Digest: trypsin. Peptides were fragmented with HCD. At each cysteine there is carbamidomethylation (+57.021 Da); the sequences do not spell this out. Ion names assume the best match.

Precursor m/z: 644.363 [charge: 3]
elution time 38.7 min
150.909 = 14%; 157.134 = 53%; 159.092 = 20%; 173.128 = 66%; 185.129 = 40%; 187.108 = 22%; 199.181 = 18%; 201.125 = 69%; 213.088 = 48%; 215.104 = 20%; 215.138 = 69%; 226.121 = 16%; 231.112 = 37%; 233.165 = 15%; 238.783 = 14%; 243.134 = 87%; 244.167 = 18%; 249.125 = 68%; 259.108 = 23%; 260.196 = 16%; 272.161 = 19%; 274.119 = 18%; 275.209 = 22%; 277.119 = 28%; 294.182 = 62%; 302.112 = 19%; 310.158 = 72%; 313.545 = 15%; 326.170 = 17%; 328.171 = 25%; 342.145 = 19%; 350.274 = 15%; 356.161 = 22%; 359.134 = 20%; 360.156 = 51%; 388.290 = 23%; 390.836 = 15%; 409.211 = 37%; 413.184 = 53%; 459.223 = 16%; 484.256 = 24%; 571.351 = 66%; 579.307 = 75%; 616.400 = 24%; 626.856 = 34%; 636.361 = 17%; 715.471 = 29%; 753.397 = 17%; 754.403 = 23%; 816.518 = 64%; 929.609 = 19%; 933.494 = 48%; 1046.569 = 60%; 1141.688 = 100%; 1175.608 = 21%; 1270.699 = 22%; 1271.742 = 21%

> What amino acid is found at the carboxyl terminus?
Lysine (K)

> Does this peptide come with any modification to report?
Negative.

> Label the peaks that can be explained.
y2 +KK 275.209, y3 +L 388.290, y5 +LD 616.400, y6 +V 715.471, y7 +T 816.518, y8 +I 929.609, y10 +PD 1141.688, y10^2 571.351, b2 +EF 277.119, y11-H2O^2 626.856, b2-H2O 259.108, b3-H2O 360.156, b4-H2O 459.223, a2 249.125, TVA internal 272.161, PDI internal 326.170

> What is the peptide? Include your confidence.
- EFTVAIEPDITVLDLKK (99%)

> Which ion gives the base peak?
That's y10 at m/z 1141.688, in other words the last 10 residues (PDITVLDLKK), charge 1+.

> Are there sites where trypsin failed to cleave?
1 (after K16).